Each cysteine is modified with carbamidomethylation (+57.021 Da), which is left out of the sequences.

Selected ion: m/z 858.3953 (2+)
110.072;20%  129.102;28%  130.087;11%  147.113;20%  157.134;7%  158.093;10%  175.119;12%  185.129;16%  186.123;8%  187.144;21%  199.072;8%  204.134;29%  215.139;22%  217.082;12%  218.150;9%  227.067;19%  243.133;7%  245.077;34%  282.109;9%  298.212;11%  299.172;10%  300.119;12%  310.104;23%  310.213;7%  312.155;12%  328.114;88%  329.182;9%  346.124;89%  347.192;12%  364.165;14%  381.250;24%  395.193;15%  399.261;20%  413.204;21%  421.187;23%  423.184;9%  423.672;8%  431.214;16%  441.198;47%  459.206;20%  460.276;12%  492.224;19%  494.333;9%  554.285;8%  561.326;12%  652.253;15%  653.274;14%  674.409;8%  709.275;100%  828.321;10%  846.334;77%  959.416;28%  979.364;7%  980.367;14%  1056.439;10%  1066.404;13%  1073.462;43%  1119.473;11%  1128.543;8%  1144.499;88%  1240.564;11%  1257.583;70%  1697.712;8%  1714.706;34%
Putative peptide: EDTILANLHGCAGCGK
Assignment confidence: 99%
Molecular formula: C69H114N22O25S2
Calculated monoisotopic mass: 1714.7767 Da
Share of listed intensity explained: 75%
Cleavages seen: 14 of 15
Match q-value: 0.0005
From protein: Scavenger receptor class B member 1 (LOC118280286, A0A9R0DJ25)
Organism: Spodoptera frugiperda
Stretches of unproven order: E1-D2
Peak annotations:
mz,ion
110.072,Imm-H
129.102,y1-H2O
130.087,y1-NH3
147.113,y1
157.134,int(LA-CO)
185.129,int(LA)
186.123,y2-H2O
187.144,int(TI-CO)
204.134,y2
215.139,int(TI)
217.082,a2
227.067,b2-H2O
245.077,b2
298.212,int(ILA)
299.172,int(LAN)
328.114,b3-H2O
346.124,b3
364.165,y3
399.261,int(TILA)
421.187,y4
423.672,y8^2+
431.214,a4
441.198,b4-H2O
459.206,b4
492.224,y5
554.285,b5-H2O
652.253,y6
709.275,y7
846.334,y8
959.416,y9
1056.439,y10-NH3
1073.462,y10
1144.499,y11
1240.564,y12-NH3
1257.583,y12

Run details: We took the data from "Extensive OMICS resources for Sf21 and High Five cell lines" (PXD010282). The study's record names Spodoptera frugiperda and Trichoplusia ni. Experimental condition: strain: Sf21; material: cells; extract: tryptic peptides, high pH reversed-phase prefractionated; method: MaxQuant Andromeda peak list, HCD FTMS. Proteolysis: trypsin. Processing: isotope clusters collapsed and converted to charge 1; other peaks left as measured.